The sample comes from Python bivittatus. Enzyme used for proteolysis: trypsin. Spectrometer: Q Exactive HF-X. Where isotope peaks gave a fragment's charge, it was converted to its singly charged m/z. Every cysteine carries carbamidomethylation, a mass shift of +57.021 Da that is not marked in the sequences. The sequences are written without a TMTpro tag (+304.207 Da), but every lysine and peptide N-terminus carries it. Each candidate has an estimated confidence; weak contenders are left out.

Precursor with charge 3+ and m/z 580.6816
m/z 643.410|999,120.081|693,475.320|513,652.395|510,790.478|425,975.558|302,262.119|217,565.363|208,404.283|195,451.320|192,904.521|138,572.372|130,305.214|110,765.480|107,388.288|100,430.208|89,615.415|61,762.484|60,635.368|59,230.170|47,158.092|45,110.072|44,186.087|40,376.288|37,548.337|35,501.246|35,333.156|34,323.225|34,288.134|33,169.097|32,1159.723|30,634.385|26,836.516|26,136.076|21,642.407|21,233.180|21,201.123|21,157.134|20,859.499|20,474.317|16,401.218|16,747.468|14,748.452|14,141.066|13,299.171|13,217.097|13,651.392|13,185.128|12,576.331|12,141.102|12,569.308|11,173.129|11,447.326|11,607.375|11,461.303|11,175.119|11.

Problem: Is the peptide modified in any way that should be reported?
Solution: Nope.

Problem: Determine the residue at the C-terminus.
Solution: Lysine, symbol K.

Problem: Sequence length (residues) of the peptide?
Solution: Length: 11 residues.

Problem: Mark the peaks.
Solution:
451.320 → y1+
565.363 → y2+
652.395 → y3+
765.480 → y4+
836.516 → y5+
404.283 → b1+
475.320 → b2+
572.372 → b3+
643.410 → b4+
790.478 → b5+
904.521 → b6+
975.558 → b7+
548.337 → y2-NH3+
634.385 → y3-H2O+
635.368 → y3-NH3+
747.468 → y4-H2O+
748.452 → y4-NH3+
376.288 → a1+
447.326 → a2+
615.415 → a4+
762.484 → a5+
141.102 → AP-CO internal
157.134 → AL-CO internal
158.092 → NA-CO internal
169.097 → AP internal
173.129 → LS-CO internal
185.128 → AL internal
186.087 → NA internal
201.123 → LS internal
262.119 → FN internal
299.171 → NAL internal
333.156 → AFN internal
430.208 → PAFN internal
501.246 → PAFNA internal
120.081 → immonium F
305.214 → intact tag

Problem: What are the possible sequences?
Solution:
1. VAPAFNALSNK (99%)

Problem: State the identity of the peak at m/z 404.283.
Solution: The peak at m/z 404.283 is b1+: the first residue (V), charge 1+.

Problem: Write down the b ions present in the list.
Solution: b1, b2, b3, b4, b5, b6 and b7.

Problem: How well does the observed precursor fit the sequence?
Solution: The theoretical value, m/z 580.6815, yields a relative error of +0.2 ppm.

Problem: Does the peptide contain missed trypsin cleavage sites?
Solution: None were missed.